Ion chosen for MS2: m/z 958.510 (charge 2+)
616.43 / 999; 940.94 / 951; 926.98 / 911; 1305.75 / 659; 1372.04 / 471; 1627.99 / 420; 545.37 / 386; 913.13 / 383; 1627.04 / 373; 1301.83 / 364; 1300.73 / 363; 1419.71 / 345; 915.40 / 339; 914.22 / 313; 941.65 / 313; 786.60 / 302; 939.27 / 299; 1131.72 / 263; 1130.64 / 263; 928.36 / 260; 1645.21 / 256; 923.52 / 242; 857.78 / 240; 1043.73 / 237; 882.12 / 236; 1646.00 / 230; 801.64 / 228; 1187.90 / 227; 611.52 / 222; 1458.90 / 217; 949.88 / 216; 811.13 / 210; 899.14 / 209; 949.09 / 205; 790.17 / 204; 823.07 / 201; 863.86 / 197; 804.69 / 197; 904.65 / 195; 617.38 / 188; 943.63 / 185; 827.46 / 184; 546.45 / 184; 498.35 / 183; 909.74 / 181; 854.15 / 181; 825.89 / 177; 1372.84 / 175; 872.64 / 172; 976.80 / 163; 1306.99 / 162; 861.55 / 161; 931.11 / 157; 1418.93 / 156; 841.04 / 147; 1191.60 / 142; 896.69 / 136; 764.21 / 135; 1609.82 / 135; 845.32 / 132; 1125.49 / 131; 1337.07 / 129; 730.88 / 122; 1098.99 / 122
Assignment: TALLVLDM(+15.99)QEGIASSVPR
Posterior probability: 0.99
Share of listed intensity explained: 39% | Backbone bonds with an ion: 10 of 17 | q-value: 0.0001
Ion assignments:
498.35,b5
545.37,y5
546.45,y5 M+1
611.52,b6
616.43,y6
617.38,y6 M+1
786.60,y8
872.64,y16^2
915.40,y9
949.88,precursor-18^2
1043.73,y10
1130.64,b10
1187.90,b11
1300.73,b12
1301.83,b12 M+1
1305.75,y12
1372.04,b13
1372.84,b13 M+1
1418.93,y13
1458.90,b14
1627.04,b16-18

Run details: Taxonomy: Staphylococcus aureus. Sample details: genotype: wild type; treatment: albumin bait; extract: albumin pull-down. Protein digestion was performed with trypsin. The peptide ions were fragmented by CID; the mass spectrometer was LTQ Orbitrap Elite. Fragment m/z values are accurate only to about 0.5.